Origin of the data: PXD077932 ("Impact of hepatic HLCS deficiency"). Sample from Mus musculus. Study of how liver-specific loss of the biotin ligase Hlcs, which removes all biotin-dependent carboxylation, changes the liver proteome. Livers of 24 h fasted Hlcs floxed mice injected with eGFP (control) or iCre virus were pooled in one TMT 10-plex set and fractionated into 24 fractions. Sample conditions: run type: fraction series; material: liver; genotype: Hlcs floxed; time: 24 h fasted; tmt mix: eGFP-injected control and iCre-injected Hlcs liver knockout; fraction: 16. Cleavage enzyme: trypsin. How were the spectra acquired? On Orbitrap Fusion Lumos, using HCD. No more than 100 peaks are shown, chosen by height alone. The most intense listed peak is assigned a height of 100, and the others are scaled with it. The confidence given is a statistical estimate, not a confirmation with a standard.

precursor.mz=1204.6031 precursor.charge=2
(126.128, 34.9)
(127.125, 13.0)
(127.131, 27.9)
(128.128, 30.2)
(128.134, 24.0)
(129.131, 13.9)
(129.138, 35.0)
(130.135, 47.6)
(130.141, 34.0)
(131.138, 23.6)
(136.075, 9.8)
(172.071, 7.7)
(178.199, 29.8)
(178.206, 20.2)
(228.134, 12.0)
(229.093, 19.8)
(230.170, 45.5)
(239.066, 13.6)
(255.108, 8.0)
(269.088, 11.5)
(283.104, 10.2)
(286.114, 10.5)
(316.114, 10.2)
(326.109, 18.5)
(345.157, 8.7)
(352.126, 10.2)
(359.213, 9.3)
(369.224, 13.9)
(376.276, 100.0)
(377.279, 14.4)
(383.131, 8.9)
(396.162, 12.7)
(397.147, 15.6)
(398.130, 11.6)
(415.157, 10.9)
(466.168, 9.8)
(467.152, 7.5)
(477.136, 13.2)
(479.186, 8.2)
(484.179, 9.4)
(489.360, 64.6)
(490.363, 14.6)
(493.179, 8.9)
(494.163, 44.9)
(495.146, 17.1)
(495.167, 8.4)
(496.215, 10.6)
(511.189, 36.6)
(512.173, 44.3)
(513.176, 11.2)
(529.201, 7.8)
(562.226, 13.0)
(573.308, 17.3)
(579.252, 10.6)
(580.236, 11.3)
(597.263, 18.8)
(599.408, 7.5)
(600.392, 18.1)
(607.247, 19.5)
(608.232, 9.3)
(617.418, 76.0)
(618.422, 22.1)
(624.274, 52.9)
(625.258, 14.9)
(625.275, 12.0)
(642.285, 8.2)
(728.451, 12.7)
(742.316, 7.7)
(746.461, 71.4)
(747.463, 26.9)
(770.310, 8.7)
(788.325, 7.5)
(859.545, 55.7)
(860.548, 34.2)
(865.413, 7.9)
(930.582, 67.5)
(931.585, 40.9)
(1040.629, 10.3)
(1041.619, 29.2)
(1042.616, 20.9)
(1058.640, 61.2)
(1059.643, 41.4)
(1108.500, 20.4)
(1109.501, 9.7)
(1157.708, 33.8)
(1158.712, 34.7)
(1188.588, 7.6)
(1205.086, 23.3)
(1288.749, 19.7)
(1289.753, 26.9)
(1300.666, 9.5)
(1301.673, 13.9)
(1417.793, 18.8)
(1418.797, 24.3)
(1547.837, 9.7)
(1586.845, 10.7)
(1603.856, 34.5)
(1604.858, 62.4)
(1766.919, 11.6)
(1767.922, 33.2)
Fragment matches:
mz,ion
376.276,y1+
489.360,y2+
617.418,y3+
746.461,y4+
859.545,y5+
930.582,y6+
1058.640,y7+
1157.708,y8+
1288.749,y9+
1417.793,y10+
1603.856,y12+
1766.919,y13+
415.157,b5+
529.201,b6+
642.285,b7+
599.408,y3-H2O+
600.392,y3-NH3+
728.451,y4-H2O+
1040.629,y7-H2O+
1041.619,y7-NH3+
283.104,b4-H2O+
397.147,b5-H2O+
398.130,b5-NH3+
511.189,b6-H2O+
512.173,b6-NH3+
624.274,b7-H2O+
625.258,b7-NH3+
788.325,b8-NH3+
172.071,int GN
228.134,int NL
229.093,int NN
286.114,int GNN
316.114,int GEE
136.075,immonium Y
230.170,tag ion
126.128,reporter ion
127.125,reporter ion
127.131,reporter ion
128.128,reporter ion
128.134,reporter ion
129.131,reporter ion
129.138,reporter ion
130.135,reporter ion
130.141,reporter ion
131.138,reporter ion
377.279,y1+ iso1
490.363,y2+ iso1
513.176,b6-NH3+ iso1
618.422,y3+ iso1
625.275,b7-H2O+ iso1
747.463,y4+ iso1
860.548,y5+ iso1
931.585,y6+ iso1
1042.616,y7-NH3+ iso1
1059.643,y7+ iso1
1158.712,y8+ iso1
1289.753,y9+ iso1
1418.797,y10+ iso1
1604.858,y12+ iso1
Suggested sequence: EGGGNNLYGEEMVQALEQLK(+229.16)
Confidence: firm
Mods: a TMT 6/10/11-plex tag on K20 | Backbone bonds with an ion: 14 of 19 | Neutral mass: 2407.192 Da | Order not shown by the fragments: E1-N5, G9-E10